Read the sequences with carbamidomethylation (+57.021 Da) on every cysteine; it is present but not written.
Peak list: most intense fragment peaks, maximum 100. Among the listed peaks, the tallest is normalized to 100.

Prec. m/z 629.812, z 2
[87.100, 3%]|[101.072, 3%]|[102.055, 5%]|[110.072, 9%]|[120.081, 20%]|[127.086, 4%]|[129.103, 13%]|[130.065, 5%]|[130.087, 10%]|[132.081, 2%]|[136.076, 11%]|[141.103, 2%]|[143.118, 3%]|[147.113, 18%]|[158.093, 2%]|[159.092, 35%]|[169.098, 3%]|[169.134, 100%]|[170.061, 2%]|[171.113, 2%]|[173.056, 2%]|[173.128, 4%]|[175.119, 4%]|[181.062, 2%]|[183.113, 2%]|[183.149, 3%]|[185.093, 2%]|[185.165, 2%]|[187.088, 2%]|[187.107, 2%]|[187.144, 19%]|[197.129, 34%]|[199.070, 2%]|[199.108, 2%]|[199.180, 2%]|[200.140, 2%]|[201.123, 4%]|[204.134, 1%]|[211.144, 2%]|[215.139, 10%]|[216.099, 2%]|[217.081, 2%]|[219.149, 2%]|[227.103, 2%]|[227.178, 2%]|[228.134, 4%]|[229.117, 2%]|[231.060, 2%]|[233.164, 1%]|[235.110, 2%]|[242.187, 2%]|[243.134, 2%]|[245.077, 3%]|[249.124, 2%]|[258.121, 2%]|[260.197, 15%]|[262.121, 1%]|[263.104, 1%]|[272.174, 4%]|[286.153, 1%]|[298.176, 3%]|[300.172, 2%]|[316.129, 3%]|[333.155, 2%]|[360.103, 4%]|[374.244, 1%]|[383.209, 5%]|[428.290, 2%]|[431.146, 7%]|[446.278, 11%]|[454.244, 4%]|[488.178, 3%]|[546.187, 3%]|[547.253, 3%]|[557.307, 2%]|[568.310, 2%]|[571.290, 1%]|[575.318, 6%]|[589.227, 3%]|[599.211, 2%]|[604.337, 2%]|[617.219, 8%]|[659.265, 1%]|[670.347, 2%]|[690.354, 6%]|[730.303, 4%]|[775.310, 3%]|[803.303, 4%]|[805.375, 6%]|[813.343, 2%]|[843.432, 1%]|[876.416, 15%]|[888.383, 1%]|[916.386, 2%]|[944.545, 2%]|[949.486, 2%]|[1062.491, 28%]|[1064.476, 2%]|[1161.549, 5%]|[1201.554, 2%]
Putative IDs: {"PVWADDEWLK": "firm"}
Calculated mass: 1257.6030 Da; Intensity explained: 59%; Bonds covered: 8 of 9; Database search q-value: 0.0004; From protein: Peptidyl-prolyl cis-trans isomerase E (cyn-13, Q9U2S6); Protein's organism: Caenorhabditis elegans; Residues whose order the peaks leave open: P1-V2
Peak identities: [(102.055, "immonium E"), (129.103, "y1-H2O"), (130.087, "y1-NH3"), (147.113, "y1"), (159.092, "immonium W"), (169.134, "a2"), (197.129, "b2"), (217.081, "internal DE-CO"), (231.060, "internal DD"), (242.187, "y2-H2O"), (245.077, "internal DE"), (260.197, "y2"), (272.174, "internal WL-CO"), (300.172, "internal WL"), (316.129, "internal EW"), (360.103, "internal DDE"), (383.209, "b3"), (446.278, "y3"), (454.244, "b4"), (488.178, "internal WADD"), (546.187, "internal DDEW"), (557.307, "y4-H2O"), (575.318, "y4"), (690.354, "y5"), (805.375, "y6"), (813.343, "b7"), (876.416, "y7"), (1062.491, "y8")]

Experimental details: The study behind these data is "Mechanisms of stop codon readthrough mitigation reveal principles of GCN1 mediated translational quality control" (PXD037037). The study covers Caenorhabditis elegans and Homo sapiens. Proteins were subjected to digestion with trypsin. Instrument: Q Exactive HF; fragmentation: HCD.